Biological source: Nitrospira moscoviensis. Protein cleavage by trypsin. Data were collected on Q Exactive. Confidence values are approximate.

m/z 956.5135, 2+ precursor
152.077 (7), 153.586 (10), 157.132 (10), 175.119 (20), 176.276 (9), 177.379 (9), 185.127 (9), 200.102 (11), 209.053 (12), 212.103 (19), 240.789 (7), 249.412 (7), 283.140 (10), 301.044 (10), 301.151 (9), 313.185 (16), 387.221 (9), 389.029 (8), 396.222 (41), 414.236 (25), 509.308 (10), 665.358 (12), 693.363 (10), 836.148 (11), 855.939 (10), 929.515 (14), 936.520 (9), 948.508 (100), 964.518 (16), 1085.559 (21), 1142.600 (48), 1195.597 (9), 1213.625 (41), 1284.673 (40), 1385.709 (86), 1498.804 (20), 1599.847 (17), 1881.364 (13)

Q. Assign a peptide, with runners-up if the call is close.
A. LAQTITAAGHPSVTFIER
Certainty: confident

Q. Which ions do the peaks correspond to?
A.
157.132,a2
175.119,y1
185.127,b2
200.102,internal AQ
283.140,internal AQT-H2O
301.151,internal AQT
313.185,b3
387.221,internal TITA
396.222,b4-H2O
414.236,b4
509.308,b5-H2O
665.358,y5
693.363,y13²⁺
855.939,y16-NH3²⁺
936.520,a10
948.508,y8
964.518,b10
1085.559,y9
1142.600,y10
1213.625,y11
1284.673,y12
1385.709,y13
1498.804,y14
1599.847,y15

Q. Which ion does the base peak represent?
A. That peak, m/z 948.508, is y8: the last 8 residues (PSVTFIER), charge 1+.

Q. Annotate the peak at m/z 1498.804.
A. mz=1498.804; ion=y14; description=the last 14 residues (ITAAGHPSVTFIER), charge 1+